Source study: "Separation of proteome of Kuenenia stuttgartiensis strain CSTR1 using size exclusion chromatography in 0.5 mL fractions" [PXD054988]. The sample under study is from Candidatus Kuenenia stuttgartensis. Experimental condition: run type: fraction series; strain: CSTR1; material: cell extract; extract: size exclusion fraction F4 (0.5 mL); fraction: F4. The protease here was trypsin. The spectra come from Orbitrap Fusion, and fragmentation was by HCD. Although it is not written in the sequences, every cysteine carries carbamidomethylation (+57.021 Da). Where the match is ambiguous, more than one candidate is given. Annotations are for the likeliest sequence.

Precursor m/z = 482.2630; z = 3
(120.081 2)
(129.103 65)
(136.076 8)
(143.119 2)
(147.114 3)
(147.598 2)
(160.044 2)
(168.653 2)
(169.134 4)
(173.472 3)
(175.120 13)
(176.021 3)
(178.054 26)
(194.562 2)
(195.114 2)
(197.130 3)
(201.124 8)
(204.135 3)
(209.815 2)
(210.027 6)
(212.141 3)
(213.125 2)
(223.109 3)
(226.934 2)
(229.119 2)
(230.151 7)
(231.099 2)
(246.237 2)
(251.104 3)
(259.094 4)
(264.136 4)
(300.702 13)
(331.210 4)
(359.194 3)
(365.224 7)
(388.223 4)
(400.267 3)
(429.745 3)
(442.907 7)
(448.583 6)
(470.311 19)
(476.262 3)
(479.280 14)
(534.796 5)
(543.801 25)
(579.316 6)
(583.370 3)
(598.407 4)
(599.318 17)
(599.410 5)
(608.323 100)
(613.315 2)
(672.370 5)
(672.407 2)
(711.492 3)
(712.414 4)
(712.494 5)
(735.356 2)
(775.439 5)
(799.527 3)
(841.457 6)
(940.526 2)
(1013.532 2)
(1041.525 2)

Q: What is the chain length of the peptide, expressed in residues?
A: Residues: 12.

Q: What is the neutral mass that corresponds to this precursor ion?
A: It is 1443.767 Da, since (m/z − 1.00728) × 3 gives that value.

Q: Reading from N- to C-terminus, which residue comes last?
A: Arginine, symbol R.

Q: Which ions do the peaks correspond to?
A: 175.120 (y1 +R), 331.210 (y3 +GV), 300.702 (y5++ +LR), 365.224 (y6++ +E), 429.745 (y7++ +E), 479.280 (y8++ +V), 543.801 (y9++ +E), 608.323 (y10++ +E), 672.370 (y11++ +K), 448.583 (y11+++), 230.151 (b2 +TK), 359.194 (b3 +E), 583.370 (y5-NH3), 712.414 (y6-NH3), 841.457 (y7-NH3), 940.526 (y8-NH3), 534.796 (y9-H2O++), 599.318 (y10-H2O++), 212.141 (b2-H2O), 213.125 (b2-NH3), 476.262 (parent-H2O+++), 201.124 (internal-EV-CO), 229.119 (internal-EV), 231.099 (internal-EE-CO), 259.094 (internal-EE)

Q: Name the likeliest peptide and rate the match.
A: TKEEVEELRGVR 0.99